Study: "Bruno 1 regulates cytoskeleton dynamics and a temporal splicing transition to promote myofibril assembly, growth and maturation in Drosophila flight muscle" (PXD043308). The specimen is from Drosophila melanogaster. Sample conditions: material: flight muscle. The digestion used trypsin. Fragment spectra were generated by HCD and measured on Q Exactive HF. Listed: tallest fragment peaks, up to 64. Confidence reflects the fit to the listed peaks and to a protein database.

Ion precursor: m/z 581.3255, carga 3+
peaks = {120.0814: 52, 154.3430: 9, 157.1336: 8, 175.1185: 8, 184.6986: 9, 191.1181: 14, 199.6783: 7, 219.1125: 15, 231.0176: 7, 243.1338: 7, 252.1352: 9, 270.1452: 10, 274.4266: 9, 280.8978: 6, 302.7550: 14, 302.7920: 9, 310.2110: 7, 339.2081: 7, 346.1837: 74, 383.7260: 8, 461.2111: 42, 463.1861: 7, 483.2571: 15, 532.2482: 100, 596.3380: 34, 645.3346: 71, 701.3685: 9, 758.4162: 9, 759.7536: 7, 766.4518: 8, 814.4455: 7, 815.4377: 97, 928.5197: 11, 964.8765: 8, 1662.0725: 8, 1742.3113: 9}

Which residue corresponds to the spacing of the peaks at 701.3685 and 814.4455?
The observed gap, 113.0770, agrees with the residue mass of leucine or isoleucine (L/I), 113.0841.

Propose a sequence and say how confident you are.
FAPATVNLLGLLADNGR
Chance of being right: 0.99
Alternative assignments: none

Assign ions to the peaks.
175.1185 [y(1)]; 346.1837 [y(3)]; 461.2111 [y(4)]; 532.2482 [y(5)]; 645.3346 [y(6)]; 758.4162 [y(7)]; 815.4377 [y(8)]; 928.5197 [y(9)]; 219.1125 [b(2)]; 701.3685 [b(7)]; 814.4455 [b(8)]; 191.1181 [a(2)]; 252.1352 [int. PAT-H2O]; 270.1452 [int. PAT]; 483.2571 [int. PATVN]; 596.3380 [int. PATVNL]; 120.0814 [F immonium]

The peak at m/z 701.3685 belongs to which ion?
Ion b(7) is the peak at m/z 701.3685: the first 7 residues (FAPATVN), charge 1+.

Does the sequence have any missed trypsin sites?
The peptide contains none.

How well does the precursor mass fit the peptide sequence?
The expected m/z is 581.3247, making the error +1.4 ppm.

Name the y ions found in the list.
y1, y3, y4, y5, y6, y7, y8 and y9.